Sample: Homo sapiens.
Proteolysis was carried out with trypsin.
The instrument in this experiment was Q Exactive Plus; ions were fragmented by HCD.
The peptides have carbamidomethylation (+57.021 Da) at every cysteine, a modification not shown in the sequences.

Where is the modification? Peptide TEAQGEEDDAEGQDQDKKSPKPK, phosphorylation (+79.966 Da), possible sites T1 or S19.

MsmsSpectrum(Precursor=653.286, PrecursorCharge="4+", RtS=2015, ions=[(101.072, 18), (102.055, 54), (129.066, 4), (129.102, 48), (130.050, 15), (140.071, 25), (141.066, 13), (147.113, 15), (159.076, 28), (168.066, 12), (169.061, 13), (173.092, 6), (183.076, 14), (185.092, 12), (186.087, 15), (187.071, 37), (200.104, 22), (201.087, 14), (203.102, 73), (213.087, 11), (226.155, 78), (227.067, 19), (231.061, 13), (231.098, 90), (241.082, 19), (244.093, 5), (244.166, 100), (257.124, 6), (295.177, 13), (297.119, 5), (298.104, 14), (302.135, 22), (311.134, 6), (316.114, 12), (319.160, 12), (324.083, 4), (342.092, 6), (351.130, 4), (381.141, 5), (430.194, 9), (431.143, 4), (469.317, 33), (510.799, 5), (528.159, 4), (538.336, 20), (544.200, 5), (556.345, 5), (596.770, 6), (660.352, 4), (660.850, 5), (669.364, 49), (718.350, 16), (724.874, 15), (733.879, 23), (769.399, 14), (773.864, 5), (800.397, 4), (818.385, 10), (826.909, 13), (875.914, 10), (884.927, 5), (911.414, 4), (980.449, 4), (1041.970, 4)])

Ion(s) b(2) at 231.098, b(3) at 302.135 and y(12)++ at 718.350: match for S19, no match for T1. Answer: S19 (TEAQGEEDDAEGQDQDKKS[Phospho]PKPK).

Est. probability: 0.99
Peak labels: 147.11 -> y(1) | 244.17 -> y(2) | 469.32 -> y(4) | 718.35 -> y(12)++ | 818.39 -> y(14)++ | 231.10 -> b(2) | 302.14 -> b(3) | 430.19 -> b(4) | 129.10 -> y(1)-H2O | 226.16 -> y(2)-H2O | 538.34 -> y(5)-H3PO4 | 669.36 -> y(12)-H3PO4++ | 733.88 -> y(13)-H3PO4++ | 773.86 -> y(13)-H2O++ | 769.40 -> y(14)-H3PO4++ | 826.91 -> y(15)-H3PO4++ | 213.09 -> b(2)-H2O | 203.10 -> a(2) | 159.08 -> internal-GE-CO | 169.06 -> internal-GE-H2O | 173.09 -> internal-EA-CO | 183.08 -> internal-EA-H2O | 186.09 -> internal-QG | 187.07 -> internal-GE | 200.10 -> internal-AQ | 201.09 -> internal-EA | 231.06 -> internal-DD | 244.09 -> internal-QD | 257.12 -> internal-AQG | 298.10 -> internal-GEE-H2O | 316.11 -> internal-GEE | 431.14 -> internal-GEED | 101.07 -> Q immonium | 102.06 -> E immonium